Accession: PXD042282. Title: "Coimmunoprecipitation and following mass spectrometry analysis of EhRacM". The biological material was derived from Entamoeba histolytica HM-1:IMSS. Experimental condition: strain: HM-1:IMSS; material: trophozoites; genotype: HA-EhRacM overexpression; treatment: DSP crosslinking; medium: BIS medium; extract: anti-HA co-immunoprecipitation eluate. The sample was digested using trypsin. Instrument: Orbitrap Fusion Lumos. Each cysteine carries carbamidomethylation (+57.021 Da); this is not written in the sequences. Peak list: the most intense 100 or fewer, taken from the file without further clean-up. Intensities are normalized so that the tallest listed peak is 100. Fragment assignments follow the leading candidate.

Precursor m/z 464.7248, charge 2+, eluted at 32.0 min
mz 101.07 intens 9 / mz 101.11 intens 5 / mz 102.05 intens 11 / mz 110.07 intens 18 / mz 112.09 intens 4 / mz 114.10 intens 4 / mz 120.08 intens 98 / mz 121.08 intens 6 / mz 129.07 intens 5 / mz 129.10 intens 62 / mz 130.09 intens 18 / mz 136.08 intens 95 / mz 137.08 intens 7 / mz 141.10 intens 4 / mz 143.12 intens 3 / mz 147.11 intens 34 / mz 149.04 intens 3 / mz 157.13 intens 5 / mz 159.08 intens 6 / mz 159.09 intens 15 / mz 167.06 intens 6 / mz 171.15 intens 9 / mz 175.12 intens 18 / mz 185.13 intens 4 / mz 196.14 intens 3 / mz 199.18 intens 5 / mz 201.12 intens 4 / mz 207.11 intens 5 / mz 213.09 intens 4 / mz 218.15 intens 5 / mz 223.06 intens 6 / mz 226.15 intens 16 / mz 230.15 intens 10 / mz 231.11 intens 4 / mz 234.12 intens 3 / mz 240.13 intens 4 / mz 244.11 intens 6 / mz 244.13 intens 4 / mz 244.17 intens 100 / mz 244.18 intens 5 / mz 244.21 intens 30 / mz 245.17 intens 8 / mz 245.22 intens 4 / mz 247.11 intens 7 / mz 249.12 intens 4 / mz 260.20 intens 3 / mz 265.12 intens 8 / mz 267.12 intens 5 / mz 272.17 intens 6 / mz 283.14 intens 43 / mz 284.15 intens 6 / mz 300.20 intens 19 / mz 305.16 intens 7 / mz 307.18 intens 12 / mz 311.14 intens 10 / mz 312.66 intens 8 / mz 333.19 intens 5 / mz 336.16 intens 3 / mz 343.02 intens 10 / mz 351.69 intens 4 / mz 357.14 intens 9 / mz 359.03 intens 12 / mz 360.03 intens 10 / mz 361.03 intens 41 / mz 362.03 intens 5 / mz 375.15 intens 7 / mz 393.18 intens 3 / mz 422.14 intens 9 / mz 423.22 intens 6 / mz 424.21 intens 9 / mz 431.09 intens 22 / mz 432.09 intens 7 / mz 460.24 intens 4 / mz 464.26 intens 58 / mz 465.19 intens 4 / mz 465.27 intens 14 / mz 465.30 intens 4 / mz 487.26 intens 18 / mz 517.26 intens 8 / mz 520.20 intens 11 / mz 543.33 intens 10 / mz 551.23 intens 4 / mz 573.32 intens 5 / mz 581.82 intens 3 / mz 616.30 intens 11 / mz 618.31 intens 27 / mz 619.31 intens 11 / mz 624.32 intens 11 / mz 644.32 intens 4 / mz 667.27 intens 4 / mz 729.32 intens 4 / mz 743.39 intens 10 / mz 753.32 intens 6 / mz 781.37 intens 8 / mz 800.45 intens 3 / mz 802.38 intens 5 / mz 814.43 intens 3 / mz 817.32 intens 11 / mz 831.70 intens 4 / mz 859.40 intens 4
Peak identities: 147.11: y1 +K; 244.17: y2 +P; 460.24: y4 +TD; 517.26: y5 +G; 618.31: y6 +T; 781.37: y7 +Y; 311.14: b2 +FY; 129.10: y1-H2O; 130.09: y1-NH3; 226.15: y2-H2O; 667.27: b6-H2O; 283.14: a2; 375.15: internal TGTD; 101.11: imm K; 120.08: imm F; 136.08: imm Y; 121.08: imm F M+1; 137.08: imm Y M+1; 245.17: y2 M+1; 284.15: a2 M+1; 619.31: y6 M+1
Top candidate: FYTGTDPK
P(correct): 0.99
Modified residues: none
Elemental formula: C43H61N9O14
Monoisotopic mass: 927.4338 Da
Matched intensity: 46%
Backbone bonds with an ion: 6 of 7
Source protein: Tyrosine kinase, putative (EHI_068160, C4LU09)
Taxon: Entamoeba histolytica
Observed mass: 927.435 Da